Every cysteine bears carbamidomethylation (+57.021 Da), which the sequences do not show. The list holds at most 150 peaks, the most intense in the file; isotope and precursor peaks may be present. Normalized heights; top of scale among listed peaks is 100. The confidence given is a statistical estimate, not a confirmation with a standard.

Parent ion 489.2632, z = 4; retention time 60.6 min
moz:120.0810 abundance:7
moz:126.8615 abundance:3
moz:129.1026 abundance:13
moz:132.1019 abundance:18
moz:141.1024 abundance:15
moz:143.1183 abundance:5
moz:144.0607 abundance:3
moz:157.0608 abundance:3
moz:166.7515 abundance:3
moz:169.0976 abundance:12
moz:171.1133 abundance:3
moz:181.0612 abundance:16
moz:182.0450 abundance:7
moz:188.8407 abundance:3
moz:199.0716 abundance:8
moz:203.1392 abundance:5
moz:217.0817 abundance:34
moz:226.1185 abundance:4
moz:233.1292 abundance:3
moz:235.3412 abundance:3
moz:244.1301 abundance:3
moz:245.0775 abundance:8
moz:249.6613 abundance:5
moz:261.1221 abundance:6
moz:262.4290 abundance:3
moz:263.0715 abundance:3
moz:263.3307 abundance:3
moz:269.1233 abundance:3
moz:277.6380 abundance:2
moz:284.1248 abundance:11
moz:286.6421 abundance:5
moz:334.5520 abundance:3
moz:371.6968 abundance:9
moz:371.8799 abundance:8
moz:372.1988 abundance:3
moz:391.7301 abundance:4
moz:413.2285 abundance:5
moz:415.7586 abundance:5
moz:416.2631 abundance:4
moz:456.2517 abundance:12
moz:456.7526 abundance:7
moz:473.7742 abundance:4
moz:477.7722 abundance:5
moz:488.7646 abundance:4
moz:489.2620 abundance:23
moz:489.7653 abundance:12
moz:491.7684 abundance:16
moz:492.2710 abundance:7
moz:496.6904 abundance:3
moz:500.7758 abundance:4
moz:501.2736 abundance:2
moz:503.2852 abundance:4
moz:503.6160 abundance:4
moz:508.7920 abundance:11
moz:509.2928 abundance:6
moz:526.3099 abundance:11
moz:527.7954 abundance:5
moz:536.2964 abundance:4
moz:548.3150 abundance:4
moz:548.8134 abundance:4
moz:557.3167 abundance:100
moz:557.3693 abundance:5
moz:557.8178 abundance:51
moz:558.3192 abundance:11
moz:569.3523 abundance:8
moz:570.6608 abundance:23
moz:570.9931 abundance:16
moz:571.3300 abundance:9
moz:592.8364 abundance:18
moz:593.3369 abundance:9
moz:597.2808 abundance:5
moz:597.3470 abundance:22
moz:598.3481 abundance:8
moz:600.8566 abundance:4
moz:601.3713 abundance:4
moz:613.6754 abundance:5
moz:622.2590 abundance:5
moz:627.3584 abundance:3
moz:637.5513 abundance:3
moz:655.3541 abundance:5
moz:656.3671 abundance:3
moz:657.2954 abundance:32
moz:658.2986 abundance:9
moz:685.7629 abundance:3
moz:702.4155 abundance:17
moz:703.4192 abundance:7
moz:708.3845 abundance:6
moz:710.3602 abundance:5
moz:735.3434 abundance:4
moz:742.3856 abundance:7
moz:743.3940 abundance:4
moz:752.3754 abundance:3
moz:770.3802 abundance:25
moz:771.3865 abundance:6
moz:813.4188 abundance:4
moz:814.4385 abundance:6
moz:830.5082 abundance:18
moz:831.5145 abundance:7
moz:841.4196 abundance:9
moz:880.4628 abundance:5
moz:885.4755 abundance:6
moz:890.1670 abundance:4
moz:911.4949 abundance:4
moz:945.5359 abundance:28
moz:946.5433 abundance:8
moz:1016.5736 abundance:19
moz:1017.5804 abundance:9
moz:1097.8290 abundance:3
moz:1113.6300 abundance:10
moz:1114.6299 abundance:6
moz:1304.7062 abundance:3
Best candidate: DEARGAGLAPADKTRLEAL (confident)
Theoretical neutral mass: 1953.0280 Da; Species: Trichoplusia ni; Termini: one end was not made by the enzyme
Interpreted peaks: 132.1019 -> y1, 203.1392 -> y2, 601.3713 -> y5, 702.4155 -> y6, 830.5082 -> y7, 415.7586 -> y7++, 945.5359 -> y8, 1016.5736 -> y9, 508.7920 -> y9++, 1113.6300 -> y10, 557.3167 -> y10++, 371.8799 -> y10+++, 592.8364 -> y11++, 570.6608 -> y17+++, 613.6754 -> y18+++, 245.0775 -> b2, 657.2954 -> b7, 770.3802 -> b8, 841.4196 -> b9, 548.3150 -> y10-H2O++, 911.4949 -> y18-NH3++, 752.3754 -> b8-H2O, 217.0817 -> a2, 742.3856 -> a8, 813.4188 -> a9, 489.2620 -> precursor++++, 141.1024 -> internal AP-CO, 143.1183 -> internal GL-CO, 169.0976 -> internal AP, 171.1133 -> internal GL, 244.1301 -> internal DK, 284.1248 -> internal PAD, 416.2631 -> y7++ M+1, 509.2928 -> y9++ M+1, 548.8134 -> y10-H2O++ M+1, 557.8178 -> y10++ M+1, 558.3192 -> y10++ M+2, 570.9931 -> y17+++ M+1, 571.3300 -> y17+++ M+2, 593.3369 -> y11++ M+1, 658.2986 -> b7 M+1, 703.4192 -> y6 M+1, 743.3940 -> a8 M+1, 771.3865 -> b8 M+1, 831.5145 -> y7 M+1, 946.5433 -> y8 M+1, 1017.5804 -> y9 M+1, 1114.6299 -> y10 M+1

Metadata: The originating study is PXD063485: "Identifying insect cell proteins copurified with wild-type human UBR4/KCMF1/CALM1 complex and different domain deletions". Sample species: Trichoplusia ni. Conditions of this sample: strain: High Five cells; material: purified recombinant human UBR4/KCMF1/CALM1 complex with copurified insect proteins; extract: HisTrap affinity and size-exclusion purification. Protein digestion was performed with Asp-N. These are HCD spectra acquired on Orbitrap Exploris 480.